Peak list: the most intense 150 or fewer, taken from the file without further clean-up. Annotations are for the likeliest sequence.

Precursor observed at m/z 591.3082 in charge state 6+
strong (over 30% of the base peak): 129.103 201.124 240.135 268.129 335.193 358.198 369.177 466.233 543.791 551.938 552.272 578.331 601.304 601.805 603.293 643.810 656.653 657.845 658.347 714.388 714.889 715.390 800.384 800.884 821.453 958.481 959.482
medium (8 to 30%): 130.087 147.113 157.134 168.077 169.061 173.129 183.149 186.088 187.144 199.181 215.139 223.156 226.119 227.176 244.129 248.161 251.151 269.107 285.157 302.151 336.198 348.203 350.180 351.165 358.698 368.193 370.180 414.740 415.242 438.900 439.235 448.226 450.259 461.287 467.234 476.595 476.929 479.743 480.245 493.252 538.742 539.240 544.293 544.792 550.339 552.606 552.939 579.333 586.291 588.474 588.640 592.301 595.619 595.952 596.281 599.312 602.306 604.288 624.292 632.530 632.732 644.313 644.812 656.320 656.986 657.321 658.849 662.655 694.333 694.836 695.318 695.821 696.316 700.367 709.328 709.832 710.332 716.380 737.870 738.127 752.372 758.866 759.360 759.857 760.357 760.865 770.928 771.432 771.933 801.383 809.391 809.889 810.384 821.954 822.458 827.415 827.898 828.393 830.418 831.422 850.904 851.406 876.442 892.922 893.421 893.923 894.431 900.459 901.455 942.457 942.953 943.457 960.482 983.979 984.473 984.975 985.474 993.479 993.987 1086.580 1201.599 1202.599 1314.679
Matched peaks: 147.113 -> y1 +K, 248.161 -> y2 +T, 335.193 -> y3 +S, 466.233 -> y4 +M, 603.293 -> y5 +H, 302.151 -> y5(2+), 716.380 -> y6 +I, 830.418 -> y7 +N, 901.455 -> y8 +A, 958.481 -> y9 +G, 479.743 -> y9(2+), 1086.580 -> y10 +K, 543.791 -> y10(2+), 1201.599 -> y11 +D, 601.304 -> y11(2+), 1314.679 -> y12 +L, 657.845 -> y12(2+), 438.900 -> y12(3+), 714.388 -> y13(2+) +L, 476.595 -> y13(3+), 770.928 -> y14(2+) +L, 821.453 -> y15(2+) +T, 186.088 -> b2 +QG, 285.157 -> b3 +V, 129.103 -> y1-H2O, 130.087 -> y1-NH3, 448.226 -> y4-H2O, 350.180 -> y6-NH3(2+), 168.077 -> b2-H2O, 169.061 -> b2-NH3, 268.129 -> b3-NH3, 368.193 -> b4-H2O, 369.177 -> b4-NH3, 578.331 -> b6-H2O, 358.198 -> b7-H2O(2+), 414.740 -> b8-H2O(2+), 450.259 -> b9-H2O(2+), 827.898 -> b16-NH3(2+), 892.922 -> b17-H2O(2+), 942.457 -> b18-H2O(2+), 993.479 -> b19-NH3(2+), 588.474 -> precursor-NH3(6+), 173.129 -> VT-CO internal, 187.144 -> TL-CO internal, 199.181 -> LL-CO internal, 201.124 -> VT internal, 215.139 -> TL internal, 223.156 -> LH-CO internal, 227.176 -> LL internal, 244.129 -> DK internal, 251.151 -> LH internal, 269.107 -> HM internal, 348.203 -> PLH internal, 461.287 -> PLHL internal, 336.198 -> y3 iso1, 358.698 -> b7-H2O(2+) iso1, 370.180 -> b4-NH3 iso1, 415.242 -> b8-H2O(2+) iso1, 439.235 -> y12(3+) iso1, 467.234 -> y4 iso1, 476.929 -> y13(3+) iso1, 480.245 -> y9(2+) iso1, 544.293 -> y10(2+) iso1, 544.792 -> y10(2+) iso2, 579.333 -> b6-H2O iso1, 588.640 -> precursor-NH3(6+) iso1, 601.805 -> y11(2+) iso1, 602.306 -> y11(2+) iso2, 658.347 -> y12(2+) iso1, 658.849 -> y12(2+) iso2, 714.889 -> y13(2+) iso1, 715.390 -> y13(2+) iso2, 771.432 -> y14(2+) iso1, 771.933 -> y14(2+) iso2, 821.954 -> y15(2+) iso1, 822.458 -> y15(2+) iso2, 828.393 -> b16-NH3(2+) iso1, 831.422 -> y7 iso1, 893.421 -> b17-H2O(2+) iso1, 893.923 -> b17-H2O(2+) iso2, 894.431 -> b17-H2O(2+) iso3, 942.953 -> b18-H2O(2+) iso1, 943.457 -> b18-H2O(2+) iso2, 959.482 -> y9 iso1, 960.482 -> y9 iso2, 993.987 -> b19-NH3(2+) iso1, 1202.599 -> y11 iso1
Matches:
#1 QGVTPLHLASQEGHTDMVTLLLDKGANIHMSTK - 0.99
Elemental formula: C152H252N44O49S2
Mass error: +1.0 ppm
Matched intensity: 65%
Source protein: Ankyrin-2 (ANK2, Q01484)
Position in protein: 661-693
Protein's organism: Homo sapiens
Neutral mass: 3541.806 Da
Order not fixed by the main ion series: Q1-G2, T4-V18

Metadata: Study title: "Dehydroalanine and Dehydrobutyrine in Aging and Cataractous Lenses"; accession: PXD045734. Organism: Homo sapiens. Experimental condition: material: lens fiber cells; extract: urea-insoluble fraction. Digestion enzyme: trypsin. The measurements used Q Exactive as the mass spectrometer and HCD for fragmentation.